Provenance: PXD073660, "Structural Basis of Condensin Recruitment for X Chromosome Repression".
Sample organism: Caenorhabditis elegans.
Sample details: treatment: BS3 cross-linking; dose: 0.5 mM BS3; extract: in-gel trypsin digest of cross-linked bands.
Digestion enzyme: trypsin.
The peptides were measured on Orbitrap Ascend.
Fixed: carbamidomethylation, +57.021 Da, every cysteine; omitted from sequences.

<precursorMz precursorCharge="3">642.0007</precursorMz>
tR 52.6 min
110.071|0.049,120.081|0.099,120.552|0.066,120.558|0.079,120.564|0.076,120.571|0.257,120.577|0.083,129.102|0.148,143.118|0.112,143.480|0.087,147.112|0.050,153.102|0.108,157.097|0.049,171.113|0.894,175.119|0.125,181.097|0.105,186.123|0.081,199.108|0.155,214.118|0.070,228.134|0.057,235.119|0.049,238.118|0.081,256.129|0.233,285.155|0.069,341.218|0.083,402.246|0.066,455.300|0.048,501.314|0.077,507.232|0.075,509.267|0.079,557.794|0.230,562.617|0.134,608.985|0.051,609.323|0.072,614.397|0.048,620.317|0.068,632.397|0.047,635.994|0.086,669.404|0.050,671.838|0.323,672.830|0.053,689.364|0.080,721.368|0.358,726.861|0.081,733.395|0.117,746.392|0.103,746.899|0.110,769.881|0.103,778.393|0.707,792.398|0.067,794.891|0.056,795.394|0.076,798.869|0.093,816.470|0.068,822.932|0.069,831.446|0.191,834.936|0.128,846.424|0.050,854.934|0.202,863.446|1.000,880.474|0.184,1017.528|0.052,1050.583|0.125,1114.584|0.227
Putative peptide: (ac)-GVGLNVNNPHFLIM(ox)QGR
Match confidence: 0.80
Could also be: another sequence or form (0.20)
Neutral mass: 1922.980 Da
Marked peaks: 110.07 -> H immonium, 120.08 -> F immonium, 129.10 -> VG-CO internal, 157.10 -> VG internal, 171.11 -> a2, 175.12 -> y1, 181.10 -> b2-H2O, 186.12 -> NV-CO internal, 199.11 -> b2, 214.12 -> NV internal, 228.13 -> a3, 235.12 -> PH internal, 238.12 -> b3-H2O, 256.13 -> b3, 285.16 -> GLN internal, 507.23 -> y4, 509.27 -> y8^2, 557.79 -> y9^2, 608.99 -> y16^3, 609.32 -> y16^3+i, 620.32 -> y5, 635.99 -> precursor-H2O^3, 669.40 -> y6-CH4SO, 671.84 -> y11^2, 721.37 -> y12^2, 733.40 -> y6, 746.39 -> y13-CH4SO^2, 746.90 -> y13-CH4SO^2+i, 769.88 -> y13-NH3^2, 778.39 -> y13^2, 792.40 -> b8-H2O, 816.47 -> y7-CH4SO, 831.45 -> y15-CH4SO^2, 834.94 -> y14^2, 854.93 -> y15-NH3^2, 863.45 -> y15^2, 880.47 -> y7, 1017.53 -> y8, 1050.58 -> y9-CH4SO, 1114.58 -> y9